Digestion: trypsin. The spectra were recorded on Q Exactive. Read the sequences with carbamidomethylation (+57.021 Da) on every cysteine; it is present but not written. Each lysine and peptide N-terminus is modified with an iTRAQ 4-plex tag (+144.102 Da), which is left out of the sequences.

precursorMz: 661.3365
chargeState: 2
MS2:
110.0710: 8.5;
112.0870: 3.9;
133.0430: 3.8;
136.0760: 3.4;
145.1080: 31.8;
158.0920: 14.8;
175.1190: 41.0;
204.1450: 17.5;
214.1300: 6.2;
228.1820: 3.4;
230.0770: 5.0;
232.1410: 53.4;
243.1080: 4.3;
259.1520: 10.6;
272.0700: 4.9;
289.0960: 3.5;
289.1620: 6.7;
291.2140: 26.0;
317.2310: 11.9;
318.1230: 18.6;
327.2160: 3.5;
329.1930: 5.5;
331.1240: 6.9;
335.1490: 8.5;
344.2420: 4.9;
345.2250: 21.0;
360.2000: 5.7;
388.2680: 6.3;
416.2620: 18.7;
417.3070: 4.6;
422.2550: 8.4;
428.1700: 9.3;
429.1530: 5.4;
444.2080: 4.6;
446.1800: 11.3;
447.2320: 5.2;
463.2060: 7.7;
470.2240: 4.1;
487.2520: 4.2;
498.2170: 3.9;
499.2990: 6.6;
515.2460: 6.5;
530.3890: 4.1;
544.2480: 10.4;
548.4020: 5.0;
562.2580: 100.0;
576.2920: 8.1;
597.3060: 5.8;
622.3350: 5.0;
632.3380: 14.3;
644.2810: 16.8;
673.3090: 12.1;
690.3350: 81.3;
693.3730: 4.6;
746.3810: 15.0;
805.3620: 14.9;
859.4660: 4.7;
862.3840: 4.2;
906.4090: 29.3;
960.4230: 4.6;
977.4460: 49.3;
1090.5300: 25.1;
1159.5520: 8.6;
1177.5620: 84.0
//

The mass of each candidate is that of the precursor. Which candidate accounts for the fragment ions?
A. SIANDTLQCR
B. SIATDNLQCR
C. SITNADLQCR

Option B. b and y ions matched: 12 for A, 15 for B and 10 for C.

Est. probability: 99%
Fragment ions: immonium R-NH3 112.09 | immonium C(cam) 133.04 | intact tag 145.11 | y1-NH3 158.09 | y1 175.12 | a1 204.15 | int DN 230.08 | b1 232.14 | int QC 289.10 | a2 317.23 | y2-NH3 318.12 | b2-H2O 327.22 | int TDN 331.12 | y2 335.15 | b2 345.23 | a3 388.27 | b3 416.26 | int TDNL 444.21 | y3-NH3 446.18 | y3 463.21 | b4-H2O 499.30 | y4 576.29 | b5 632.34 | y5-NH3 673.31 | y5 690.34 | b6 746.38 | y6 805.36 | b7 859.47 | y7 906.41 | y8-NH3 960.42 | y8 977.45 | y9 1090.53